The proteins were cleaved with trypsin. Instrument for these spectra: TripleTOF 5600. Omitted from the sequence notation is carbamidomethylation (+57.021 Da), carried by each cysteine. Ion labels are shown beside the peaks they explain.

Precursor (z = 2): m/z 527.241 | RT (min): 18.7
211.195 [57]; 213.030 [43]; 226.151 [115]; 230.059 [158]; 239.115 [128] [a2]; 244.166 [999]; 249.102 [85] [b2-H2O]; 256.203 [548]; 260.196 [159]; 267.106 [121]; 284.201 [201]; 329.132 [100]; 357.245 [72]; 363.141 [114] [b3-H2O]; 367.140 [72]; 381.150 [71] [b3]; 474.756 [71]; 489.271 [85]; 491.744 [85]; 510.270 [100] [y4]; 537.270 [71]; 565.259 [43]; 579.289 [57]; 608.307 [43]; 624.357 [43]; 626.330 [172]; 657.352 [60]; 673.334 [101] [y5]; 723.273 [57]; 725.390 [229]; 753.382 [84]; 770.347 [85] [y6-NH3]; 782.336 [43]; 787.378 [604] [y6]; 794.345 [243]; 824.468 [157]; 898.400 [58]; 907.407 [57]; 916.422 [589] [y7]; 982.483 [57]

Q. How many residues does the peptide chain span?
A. Peptide length = 8 residues.

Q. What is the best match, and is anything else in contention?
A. HENYTYAR
Match confidence: near certain, 99%
Alternatives: none

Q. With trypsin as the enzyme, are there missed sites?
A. No missed cleavages.

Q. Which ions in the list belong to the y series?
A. y4, y5, y6 and y7.